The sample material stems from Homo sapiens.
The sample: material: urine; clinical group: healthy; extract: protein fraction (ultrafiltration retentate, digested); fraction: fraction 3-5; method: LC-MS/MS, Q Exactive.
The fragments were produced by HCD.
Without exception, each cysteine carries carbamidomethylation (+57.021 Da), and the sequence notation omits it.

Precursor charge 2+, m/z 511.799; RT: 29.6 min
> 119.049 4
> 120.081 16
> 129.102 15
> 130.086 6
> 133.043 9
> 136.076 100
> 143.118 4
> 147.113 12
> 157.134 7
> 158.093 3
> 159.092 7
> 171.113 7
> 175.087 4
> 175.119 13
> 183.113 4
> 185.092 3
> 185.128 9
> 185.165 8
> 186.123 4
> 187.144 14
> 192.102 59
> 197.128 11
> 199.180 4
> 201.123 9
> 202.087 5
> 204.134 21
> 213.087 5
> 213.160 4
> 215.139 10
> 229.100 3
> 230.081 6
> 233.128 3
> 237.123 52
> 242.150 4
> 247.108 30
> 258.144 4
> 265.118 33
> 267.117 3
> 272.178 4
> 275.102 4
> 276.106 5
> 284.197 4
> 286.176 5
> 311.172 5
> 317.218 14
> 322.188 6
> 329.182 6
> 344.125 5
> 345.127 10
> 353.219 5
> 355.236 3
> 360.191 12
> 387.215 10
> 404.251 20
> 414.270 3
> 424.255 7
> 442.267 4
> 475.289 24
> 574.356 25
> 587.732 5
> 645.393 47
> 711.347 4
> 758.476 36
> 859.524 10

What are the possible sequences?
  YTIAVASLGK, 0.99

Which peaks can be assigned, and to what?
136.076 Imm-Y | 237.123 a_2 | 645.393 y_7 | 758.476 y_8 | 265.118 b_2 | 247.108 b_2-H2O | 574.356 y_6 | 475.289 y_5 | 204.134 y_2 | 404.251 y_4 | 129.102 y_1-H2O | 187.144 int(TI-CO) | 317.218 y_3 | 147.113 y_1 | 360.191 b_3-H2O | 197.128 int(TI-H2O) | 215.139 int(TI) | 859.524 y_9 | 201.123 int(SL) | 185.128 int(IA) | 157.134 int(IA-CO) | 171.113 int(AV) | 130.086 y_1-NH3 | 329.182 int(AVAS) | 286.176 int(TIA) | 143.118 int(AV-CO) | 284.197 int(IAV) | 183.113 int(SL-H2O) | 186.123 y_2-H2O | 242.150 int(AVA) | 258.144 int(VAS) | 355.236 int(IAVA)

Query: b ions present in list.
b2.

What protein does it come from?
Alpha-galactosidase A (GLA, P06280), residues 365 to 374.

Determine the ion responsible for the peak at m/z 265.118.
m/z 265.118, ion b_2, the first 2 residues (YT), charge 1+.